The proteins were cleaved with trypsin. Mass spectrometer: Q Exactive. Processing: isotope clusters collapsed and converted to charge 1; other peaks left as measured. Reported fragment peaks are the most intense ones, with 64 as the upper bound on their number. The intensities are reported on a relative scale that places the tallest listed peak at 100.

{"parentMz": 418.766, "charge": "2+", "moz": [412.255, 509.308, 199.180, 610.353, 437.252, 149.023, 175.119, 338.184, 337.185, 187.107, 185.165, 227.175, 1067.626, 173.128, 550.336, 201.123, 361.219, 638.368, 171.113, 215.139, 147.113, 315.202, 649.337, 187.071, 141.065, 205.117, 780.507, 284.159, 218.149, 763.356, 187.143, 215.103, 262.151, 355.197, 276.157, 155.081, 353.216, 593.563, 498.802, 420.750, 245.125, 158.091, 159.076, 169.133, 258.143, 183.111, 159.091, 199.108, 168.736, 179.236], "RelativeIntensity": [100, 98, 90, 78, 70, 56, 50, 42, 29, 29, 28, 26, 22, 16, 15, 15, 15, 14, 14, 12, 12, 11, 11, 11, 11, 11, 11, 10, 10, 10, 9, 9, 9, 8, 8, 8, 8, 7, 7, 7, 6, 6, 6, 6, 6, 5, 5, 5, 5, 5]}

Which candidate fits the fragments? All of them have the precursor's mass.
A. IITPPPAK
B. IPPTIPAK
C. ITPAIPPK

Chosen: A (IITPPPAK).

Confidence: confident
Annotated peaks: 147.113 (y1) | 218.149 (y2) | 315.202 (y3) | 412.255 (y4) | 509.308 (y5) | 610.353 (y6) | 227.175 (b2) | 201.123 (y2-NH3) | 353.216 (y7-H2O++) | 199.180 (a2) | 171.113 (int TP-CO) | 187.143 (int IT-CO) | 199.108 (int TP) | 215.139 (int IT)